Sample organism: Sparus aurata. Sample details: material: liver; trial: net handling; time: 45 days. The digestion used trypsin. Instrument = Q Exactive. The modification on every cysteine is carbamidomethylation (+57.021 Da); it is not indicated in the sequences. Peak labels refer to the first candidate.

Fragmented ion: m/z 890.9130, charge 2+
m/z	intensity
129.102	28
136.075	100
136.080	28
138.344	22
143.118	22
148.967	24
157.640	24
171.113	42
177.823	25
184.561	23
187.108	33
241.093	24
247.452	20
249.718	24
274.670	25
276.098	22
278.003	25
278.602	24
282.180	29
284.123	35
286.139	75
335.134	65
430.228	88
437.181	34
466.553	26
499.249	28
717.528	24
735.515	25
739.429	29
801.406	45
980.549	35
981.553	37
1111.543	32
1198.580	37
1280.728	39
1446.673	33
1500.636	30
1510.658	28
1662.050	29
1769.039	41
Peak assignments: 430.228 y4; 801.406 y9; 1111.543 y11 +FY; 1198.580 y12 +S; 1446.673 y14 +TF; 335.134 b3 +NGY; 129.102 y1-H2O; 499.249 y5-H2O; 284.123 int. PAD; 136.075 imm Y
Peptide candidates:
- NGYTFSFYGGGLSPADK (confidence 90%)
Modifications: none | Elemental formula: C82H113N19O26 | Bond coverage: 5 of 16 | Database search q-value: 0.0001 | From protein: Hexose-6-phosphate dehydrogenase/glucose 1-dehydrogenase (H6PD, A0A671WC99) | Species: Sparus aurata